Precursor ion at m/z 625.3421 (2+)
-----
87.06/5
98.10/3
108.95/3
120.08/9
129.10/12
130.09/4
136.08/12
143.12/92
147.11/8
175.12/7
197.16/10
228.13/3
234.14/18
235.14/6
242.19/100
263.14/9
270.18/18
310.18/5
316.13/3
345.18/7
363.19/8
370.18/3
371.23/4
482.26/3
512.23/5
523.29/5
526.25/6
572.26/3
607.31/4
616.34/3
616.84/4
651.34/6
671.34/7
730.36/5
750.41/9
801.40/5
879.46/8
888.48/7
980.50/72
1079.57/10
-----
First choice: [+57.0215]-LVTEVQNVYK (prob. 85%); alternatively other (prob. 15%)
Mods: carbamidomethylation on the N-terminus
Error: -1.4 ppm
Bonds covered: 8 of 9
Measured neutral mass: 1248.670 Da
Order not fixed by the main ion series: N7-V8
Fragment assignments: 242.19 [a2], 143.12 [a1], 980.50 [y8], 270.18 [b2], 136.08 [immonium Y], 129.10 [y1-18], 1079.57 [y9], 263.14 [int. VY], 750.41 [y6], 147.11 [y1], 879.46 [y7], 235.14 [int. VY-28], 651.34 [y5], 523.29 [y4], 87.06 [immonium N], 310.18 [y2], 371.23 [b3], 130.09 [y1-17], 228.13 [int. VQ], 482.26 [b4-18]

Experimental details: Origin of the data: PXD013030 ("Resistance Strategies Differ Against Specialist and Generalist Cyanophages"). Recorded for this sample: organism: Synechococcus; treatment: uninfected. Digestion of the proteins employed trypsin. Mass spectrometer: Q Exactive. Fragmentation method: HCD.